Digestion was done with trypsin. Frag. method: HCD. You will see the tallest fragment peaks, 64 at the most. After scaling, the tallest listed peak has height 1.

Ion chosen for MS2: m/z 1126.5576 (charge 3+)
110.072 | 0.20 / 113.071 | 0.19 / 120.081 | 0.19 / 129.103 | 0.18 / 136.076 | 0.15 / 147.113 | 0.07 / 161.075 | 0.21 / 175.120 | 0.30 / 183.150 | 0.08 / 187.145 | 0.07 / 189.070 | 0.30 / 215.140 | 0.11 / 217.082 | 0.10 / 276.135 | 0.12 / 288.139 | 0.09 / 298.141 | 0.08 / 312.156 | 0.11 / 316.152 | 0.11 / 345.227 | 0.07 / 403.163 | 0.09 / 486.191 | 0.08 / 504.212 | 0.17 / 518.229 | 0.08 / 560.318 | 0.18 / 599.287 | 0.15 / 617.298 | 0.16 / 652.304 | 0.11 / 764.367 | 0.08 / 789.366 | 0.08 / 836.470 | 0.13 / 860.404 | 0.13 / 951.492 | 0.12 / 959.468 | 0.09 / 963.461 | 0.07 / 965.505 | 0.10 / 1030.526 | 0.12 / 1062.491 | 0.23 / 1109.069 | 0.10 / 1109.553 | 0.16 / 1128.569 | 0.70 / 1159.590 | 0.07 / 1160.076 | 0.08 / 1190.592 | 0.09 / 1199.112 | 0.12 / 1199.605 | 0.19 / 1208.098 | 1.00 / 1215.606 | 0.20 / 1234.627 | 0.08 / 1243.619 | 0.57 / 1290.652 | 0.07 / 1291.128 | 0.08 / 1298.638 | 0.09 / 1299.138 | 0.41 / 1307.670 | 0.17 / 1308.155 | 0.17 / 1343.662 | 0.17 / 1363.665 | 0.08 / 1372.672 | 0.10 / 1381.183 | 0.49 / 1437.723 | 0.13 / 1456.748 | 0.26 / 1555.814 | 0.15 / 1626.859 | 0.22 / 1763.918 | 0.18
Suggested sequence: GMVDTLFQAPTGTGTHHAVLQSYEYISQGLR
Posterior probability: 99%
Modifications: none; Molecular formula: C149H229N41O47S; Error: -0.0 ppm; Residues whose order the peaks leave open: G1-M2, G12-H16, Y25-I26, S27-Q28, G29-L30
Ion assignments: {"175.120": "y1", "345.227": "y3", "560.318": "y5", "836.470": "y7", "965.505": "y8", "1128.569": "y9", "1215.606": "y10", "1343.662": "y11", "1456.748": "y12", "1555.814": "y13", "1626.859": "y14", "1763.918": "y15", "1109.069": "y20++", "1159.590": "y21++", "1208.098": "y22++", "1243.619": "y23++", "1307.670": "y24++", "1381.183": "y25++", "1437.723": "y26++", "189.070": "b2", "288.139": "b3", "403.163": "b4", "504.212": "b5", "617.298": "b6", "764.367": "b7", "963.461": "b9", "1199.112": "y22-H2O++", "1199.605": "y22-NH3++", "1234.627": "y23-H2O++", "1298.638": "y24-H2O++", "1299.138": "y24-NH3++", "1372.672": "y25-NH3++", "599.287": "b6-H2O", "161.075": "a2", "187.145": "int(TL-CO)", "215.140": "int(TL)", "217.082": "int(DT)", "276.135": "int(FQ)", "298.141": "int(VDT-H2O)", "316.152": "int(VDT)", "110.072": "immonium H", "120.081": "immonium F", "136.076": "immonium Y"}